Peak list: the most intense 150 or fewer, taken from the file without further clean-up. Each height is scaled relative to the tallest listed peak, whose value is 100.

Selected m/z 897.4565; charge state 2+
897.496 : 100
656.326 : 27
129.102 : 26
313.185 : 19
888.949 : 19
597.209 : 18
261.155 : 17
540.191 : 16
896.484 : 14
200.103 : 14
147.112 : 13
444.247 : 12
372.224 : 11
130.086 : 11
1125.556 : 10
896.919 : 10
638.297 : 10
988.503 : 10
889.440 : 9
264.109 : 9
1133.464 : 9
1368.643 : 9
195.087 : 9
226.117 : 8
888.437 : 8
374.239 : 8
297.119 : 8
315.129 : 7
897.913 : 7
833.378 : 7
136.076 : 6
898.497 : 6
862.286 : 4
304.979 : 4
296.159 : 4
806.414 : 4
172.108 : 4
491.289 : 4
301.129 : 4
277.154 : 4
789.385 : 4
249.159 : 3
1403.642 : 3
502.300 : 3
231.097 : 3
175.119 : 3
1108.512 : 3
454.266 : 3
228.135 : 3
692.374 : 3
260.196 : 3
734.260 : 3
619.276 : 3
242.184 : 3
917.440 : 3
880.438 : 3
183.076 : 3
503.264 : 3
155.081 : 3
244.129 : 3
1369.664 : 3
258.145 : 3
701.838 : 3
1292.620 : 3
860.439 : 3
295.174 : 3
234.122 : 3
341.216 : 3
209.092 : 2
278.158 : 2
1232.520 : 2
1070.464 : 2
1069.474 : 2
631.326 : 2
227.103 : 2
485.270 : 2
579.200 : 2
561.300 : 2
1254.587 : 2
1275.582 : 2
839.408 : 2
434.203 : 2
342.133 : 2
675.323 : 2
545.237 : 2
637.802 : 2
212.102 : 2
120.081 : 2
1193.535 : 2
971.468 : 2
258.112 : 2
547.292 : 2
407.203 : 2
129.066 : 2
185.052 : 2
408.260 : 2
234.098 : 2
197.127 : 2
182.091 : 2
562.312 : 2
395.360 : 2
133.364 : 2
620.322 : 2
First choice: QALLNEHGATQEQLNK
How sure: very high, 99%
Formula: C75H124N24O27
Calculated monoisotopic mass: 1792.9068 Da
Precursor error: -4.6 ppm
Bond coverage: 11 of 15
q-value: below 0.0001
Residues the ladder does not order: Q1-A2, G8-A9, T10-E12
Identified fragments:
129.102,y1-H2O
130.086,y1-NH3
147.112,y1
172.108,a2
182.091,b2-H2O
183.076,b2-NH3
200.103,b2
244.129,y2-NH3
261.155,y2
295.174,b3-H2O
296.159,b3-NH3
313.185,b3
341.216,internal LLN
374.239,y3
408.260,b4-H2O
485.270,y4-NH3
502.300,y4
637.802,b12-H2O++
638.297,b12-NH3++
701.838,b13-H2O++
789.385,b7-NH3
806.414,b7
860.439,y7
888.949,prec-NH3++
917.440,b9-NH3
971.468,y9-NH3
988.503,y9
1125.556,y10
1254.587,y11
1275.582,b12-NH3
1292.620,b12
1368.643,y12
1403.642,b13-NH3
Probable second peptide in the scan: EANFTVSSM(ox)HGDMPQK [z=2] - b3 315.129, y3 372.224, y4 503.264, y10 1133.464

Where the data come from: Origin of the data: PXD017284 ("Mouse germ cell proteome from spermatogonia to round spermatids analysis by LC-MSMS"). The sample is from Mus musculus. Experimental condition: material: male germ cells; time: round spermatids; fraction: fraction 1. The digesting enzyme was trypsin. MS instrument: Q Exactive HF | fragmentation: HCD.